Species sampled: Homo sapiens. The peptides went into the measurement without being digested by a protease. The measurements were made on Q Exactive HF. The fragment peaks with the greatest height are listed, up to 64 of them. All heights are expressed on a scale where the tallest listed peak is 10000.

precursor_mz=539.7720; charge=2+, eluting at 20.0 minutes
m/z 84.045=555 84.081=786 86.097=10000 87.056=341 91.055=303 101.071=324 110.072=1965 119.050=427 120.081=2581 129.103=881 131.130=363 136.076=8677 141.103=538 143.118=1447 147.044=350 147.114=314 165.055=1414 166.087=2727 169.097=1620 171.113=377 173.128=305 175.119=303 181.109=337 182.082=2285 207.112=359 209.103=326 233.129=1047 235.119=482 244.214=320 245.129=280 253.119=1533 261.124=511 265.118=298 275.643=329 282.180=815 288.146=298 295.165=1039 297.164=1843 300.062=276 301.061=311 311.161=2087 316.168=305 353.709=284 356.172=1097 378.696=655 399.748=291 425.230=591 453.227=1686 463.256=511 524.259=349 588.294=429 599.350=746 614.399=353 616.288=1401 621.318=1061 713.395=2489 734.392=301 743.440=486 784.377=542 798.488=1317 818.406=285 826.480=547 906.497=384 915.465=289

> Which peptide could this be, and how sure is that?
YPFAHPAIY 98%

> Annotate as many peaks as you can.
| m/z | ion |
|---|---|
| 182.082 | y1 |
| 295.165 | y2 |
| 463.256 | y4 |
| 915.465 | y8 |
| 261.124 | b2 |
| 616.288 | b5 |
| 784.377 | b7 |
| 233.129 | a2 |
| 588.294 | a5 |
| 141.103 | internal PA-CO |
| 169.097 | internal PA |
| 181.109 | internal AH-CO |
| 209.103 | internal AH |
| 235.119 | internal HP |
| 245.129 | internal PF |
| 282.180 | internal PAI |
| 316.168 | internal PFA |
| 356.172 | internal FAH |
| 453.227 | internal PFAH |
| 621.318 | internal PFAHPA |
| 86.097 | imm L/I |
| 110.072 | imm H |
| 120.081 | imm F |
| 136.076 | imm Y |